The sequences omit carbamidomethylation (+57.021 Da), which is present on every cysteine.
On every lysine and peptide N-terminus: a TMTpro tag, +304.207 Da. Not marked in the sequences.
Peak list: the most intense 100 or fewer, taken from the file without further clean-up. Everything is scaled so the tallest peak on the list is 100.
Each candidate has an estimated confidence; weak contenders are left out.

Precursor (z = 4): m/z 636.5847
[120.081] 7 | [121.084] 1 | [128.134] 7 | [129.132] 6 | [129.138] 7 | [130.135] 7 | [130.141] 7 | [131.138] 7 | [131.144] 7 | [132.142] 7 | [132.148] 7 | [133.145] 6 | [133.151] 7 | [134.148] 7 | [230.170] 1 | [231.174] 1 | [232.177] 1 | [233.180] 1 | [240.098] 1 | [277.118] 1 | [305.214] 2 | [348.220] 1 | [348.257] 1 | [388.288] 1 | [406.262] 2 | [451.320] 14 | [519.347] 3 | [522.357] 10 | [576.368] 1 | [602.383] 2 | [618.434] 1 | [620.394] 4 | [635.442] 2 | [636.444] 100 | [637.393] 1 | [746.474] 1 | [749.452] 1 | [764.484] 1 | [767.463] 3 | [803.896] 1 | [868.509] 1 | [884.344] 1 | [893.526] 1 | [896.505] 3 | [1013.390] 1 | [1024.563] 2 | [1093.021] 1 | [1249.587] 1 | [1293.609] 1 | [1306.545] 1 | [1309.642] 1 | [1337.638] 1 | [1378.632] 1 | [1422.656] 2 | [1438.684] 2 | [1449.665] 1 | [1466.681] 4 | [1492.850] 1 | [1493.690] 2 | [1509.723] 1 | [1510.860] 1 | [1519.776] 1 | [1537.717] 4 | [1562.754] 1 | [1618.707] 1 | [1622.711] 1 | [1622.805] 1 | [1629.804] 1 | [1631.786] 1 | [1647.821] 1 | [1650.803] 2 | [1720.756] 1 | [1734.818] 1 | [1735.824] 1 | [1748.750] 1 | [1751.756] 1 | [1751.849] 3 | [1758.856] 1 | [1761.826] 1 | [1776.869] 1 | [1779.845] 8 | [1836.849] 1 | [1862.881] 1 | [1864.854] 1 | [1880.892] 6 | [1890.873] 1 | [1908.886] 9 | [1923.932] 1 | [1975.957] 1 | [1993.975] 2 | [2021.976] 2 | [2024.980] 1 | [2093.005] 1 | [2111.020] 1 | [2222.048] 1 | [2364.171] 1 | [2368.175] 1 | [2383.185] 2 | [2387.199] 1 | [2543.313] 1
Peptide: TITFEQFQEALEELAK + a calcium ion in place of two protons (+37.947 Da) (site open)
How sure: highly likely, 90%
Other possibilities: none close
From protein: Tubulin polymerization-promoting protein (Tppp, D3ZQL7); Residues: 109-124; Protein's organism: Rattus norvegicus
Interpreted peaks: 120.081 (F immonium), 121.084 (F immonium 13C), 128.134 (reporter), 129.132 (reporter), 129.138 (reporter), 130.135 (reporter), 130.141 (reporter), 131.138 (reporter), 131.144 (reporter), 132.142 (reporter), 132.148 (reporter), 133.145 (reporter), 133.151 (reporter), 134.148 (reporter), 277.118 (int. FE), 305.214 (whole tag), 406.262 (b1), 451.320 (y1), 519.347 (b2), 522.357 (y2), 602.383 (b3-H2O), 620.394 (b3), 746.474 (y4-H2O), 749.452 (b4-H2O), 764.484 (y4), 767.463 (b4), 868.509 (a5), 893.526 (y5), 896.505 (b5), 1024.563 (b6), 1438.684 (a9), 1449.665 (b9-NH3), 1466.681 (b9), 1509.723 (a10), 1519.776 (y10), 1537.717 (b10), 1622.805 (a11), 1629.804 (y11-H2O), 1647.821 (y11), 1650.803 (b11), 1751.849 (a12), 1758.856 (y12-H2O), 1761.826 (b12-H2O), 1776.869 (y12), 1779.845 (b12), 1880.892 (a13), 1890.873 (b13-H2O), 1908.886 (b13), 1923.932 (y13), 1993.975 (a14), 2021.976 (b14), 2024.980 (y14), 2093.005 (b15), 2543.313 (precursor)

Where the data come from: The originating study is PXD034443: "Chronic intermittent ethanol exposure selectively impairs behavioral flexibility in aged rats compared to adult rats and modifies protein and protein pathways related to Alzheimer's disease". The sample was sourced from Rattus norvegicus. Sample details: material: hippocampus; time: aged (70 weeks old at start); tmt mix: ethanol gavage and water gavage rats; fraction: 7. Digest: trypsin. Spectra were acquired on Q Exactive HF.